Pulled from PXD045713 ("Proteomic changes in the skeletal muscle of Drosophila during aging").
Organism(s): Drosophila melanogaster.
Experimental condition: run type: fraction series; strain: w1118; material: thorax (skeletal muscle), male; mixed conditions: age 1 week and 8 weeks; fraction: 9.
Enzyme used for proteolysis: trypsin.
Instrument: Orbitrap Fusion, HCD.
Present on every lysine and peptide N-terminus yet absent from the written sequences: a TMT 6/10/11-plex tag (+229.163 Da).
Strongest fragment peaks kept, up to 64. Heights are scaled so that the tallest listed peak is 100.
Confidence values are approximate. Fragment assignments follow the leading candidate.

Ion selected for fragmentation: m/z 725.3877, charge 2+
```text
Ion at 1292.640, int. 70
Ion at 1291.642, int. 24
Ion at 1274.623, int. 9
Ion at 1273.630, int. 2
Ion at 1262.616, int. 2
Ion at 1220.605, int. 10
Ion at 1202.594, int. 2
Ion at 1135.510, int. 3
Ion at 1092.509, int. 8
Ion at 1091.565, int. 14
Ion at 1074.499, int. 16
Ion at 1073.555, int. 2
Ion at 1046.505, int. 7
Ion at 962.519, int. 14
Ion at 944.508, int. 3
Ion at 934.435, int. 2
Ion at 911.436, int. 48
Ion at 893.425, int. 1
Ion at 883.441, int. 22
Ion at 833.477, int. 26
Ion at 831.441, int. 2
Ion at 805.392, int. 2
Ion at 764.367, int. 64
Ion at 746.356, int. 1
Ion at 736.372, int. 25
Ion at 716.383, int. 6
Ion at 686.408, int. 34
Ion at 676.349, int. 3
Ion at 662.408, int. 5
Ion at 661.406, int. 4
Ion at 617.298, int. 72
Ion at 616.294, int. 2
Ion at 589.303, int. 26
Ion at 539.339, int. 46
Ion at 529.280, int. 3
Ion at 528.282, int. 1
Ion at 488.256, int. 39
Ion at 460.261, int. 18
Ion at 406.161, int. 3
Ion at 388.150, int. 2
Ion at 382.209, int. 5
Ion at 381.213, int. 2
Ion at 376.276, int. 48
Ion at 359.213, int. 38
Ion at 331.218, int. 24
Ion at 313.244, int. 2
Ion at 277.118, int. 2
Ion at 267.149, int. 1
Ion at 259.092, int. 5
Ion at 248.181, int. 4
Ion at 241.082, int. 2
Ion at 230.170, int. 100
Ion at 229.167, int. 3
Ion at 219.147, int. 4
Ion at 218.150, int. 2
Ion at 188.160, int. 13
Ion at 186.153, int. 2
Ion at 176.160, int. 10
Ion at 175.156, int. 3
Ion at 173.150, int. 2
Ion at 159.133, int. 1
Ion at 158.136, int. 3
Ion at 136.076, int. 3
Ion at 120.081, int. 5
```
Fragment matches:
m/z 120.081: immonium F
m/z 136.076: immonium Y
m/z 230.170: whole tag
m/z 241.082: internal EE-H2O
m/z 259.092: internal EE
m/z 277.118: internal EF
m/z 331.218: a1
m/z 359.213: b1
m/z 376.276: y1
m/z 388.150: internal EEF-H2O
m/z 406.161: internal EEF
m/z 460.261: a2
m/z 488.256: b2
m/z 539.339: y2
m/z 589.303: a3
m/z 617.298: b3
m/z 686.408: y3
m/z 716.383: p-H2O++
m/z 736.372: a4
m/z 746.356: b4-H2O
m/z 764.367: b4
m/z 833.477: y4
m/z 883.441: a5
m/z 893.425: b5-H2O
m/z 911.436: b5
m/z 944.508: y5-H2O
m/z 962.519: y5
m/z 1046.505: a6
m/z 1073.555: y6-H2O
m/z 1074.499: b6
m/z 1091.565: y6
Hits:
1) EEEFFYK (99%)
Theoretical neutral mass: 1448.7593 Da
Precursor error: +1.0 ppm
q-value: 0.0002